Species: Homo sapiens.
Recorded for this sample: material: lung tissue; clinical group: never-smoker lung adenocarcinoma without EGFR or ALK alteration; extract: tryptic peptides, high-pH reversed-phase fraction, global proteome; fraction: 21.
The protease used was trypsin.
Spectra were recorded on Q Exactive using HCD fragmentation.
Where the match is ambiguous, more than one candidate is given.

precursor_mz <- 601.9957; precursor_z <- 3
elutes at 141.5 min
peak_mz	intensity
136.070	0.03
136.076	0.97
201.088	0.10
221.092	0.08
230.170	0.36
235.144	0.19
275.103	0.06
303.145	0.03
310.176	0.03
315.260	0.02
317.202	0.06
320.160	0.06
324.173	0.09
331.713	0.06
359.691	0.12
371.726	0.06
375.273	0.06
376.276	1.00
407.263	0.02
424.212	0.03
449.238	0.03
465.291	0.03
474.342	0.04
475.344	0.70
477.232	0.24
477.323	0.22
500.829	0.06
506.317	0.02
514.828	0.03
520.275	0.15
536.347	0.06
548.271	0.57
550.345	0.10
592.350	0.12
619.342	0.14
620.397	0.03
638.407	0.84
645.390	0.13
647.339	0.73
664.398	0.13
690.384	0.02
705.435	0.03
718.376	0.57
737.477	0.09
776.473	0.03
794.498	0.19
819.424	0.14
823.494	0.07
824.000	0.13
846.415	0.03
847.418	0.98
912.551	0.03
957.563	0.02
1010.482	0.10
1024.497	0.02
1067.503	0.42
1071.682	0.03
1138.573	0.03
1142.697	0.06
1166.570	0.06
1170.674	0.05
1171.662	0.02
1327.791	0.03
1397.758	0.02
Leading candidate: [TMT6plex]-SC[Carbamidomethyl]AVAEYGVYVK[TMT6plex] (confidence 0.99)
Modifications: a TMT 6/10/11-plex tag on the N-terminus, carbamidomethylation on C2 and a TMT 6/10/11-plex tag on K12 | Calculated monoisotopic mass: 1802.9643 Da | Share of listed intensity explained: 79% | Bond coverage: 11 of 11 | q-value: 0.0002 | Residues whose order the peaks leave open: none
Peak assignments:
376.276 y_1
847.418 b_6
136.076 immonium Y
638.407 y_3
647.339 b_4
475.344 y_2
548.271 b_3
718.376 b_5
1067.503 b_8
230.170 cleaved tag
477.232 b_2
794.498 y_5
520.275 a_3
819.424 a_6
619.342 a_4
201.088 AE internal
1010.482 b_7
737.477 y_4
221.092 YG internal
317.202 b_1
1166.570 b_9
320.160 YGV internal
1138.573 a_9
449.238 a_2
620.397 y_3-H2O
957.563 y_6
690.384 a_5